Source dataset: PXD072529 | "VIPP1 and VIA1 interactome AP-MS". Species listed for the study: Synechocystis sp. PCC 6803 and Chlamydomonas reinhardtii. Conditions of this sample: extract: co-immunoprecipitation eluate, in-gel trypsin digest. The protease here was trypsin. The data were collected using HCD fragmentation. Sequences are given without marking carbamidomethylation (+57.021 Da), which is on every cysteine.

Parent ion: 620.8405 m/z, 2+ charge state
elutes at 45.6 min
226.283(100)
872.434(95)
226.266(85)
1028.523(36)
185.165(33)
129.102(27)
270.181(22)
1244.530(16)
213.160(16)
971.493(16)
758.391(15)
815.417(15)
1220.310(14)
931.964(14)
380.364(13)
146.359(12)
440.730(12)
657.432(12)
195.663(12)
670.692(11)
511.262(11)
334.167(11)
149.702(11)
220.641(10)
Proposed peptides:
1. VIGVGGGGGNALNR, probability 0.90
Modifications: none
Elemental formula: C51H89N19O17
Calculated mass: 1239.6684 Da
Explained intensity: 38%
Cleavages seen: 5 of 13
Fragment ions:
y8	758.391
y9	815.417
y10	872.434
y12	1028.523
b2	213.160
b3	270.181
a2	185.165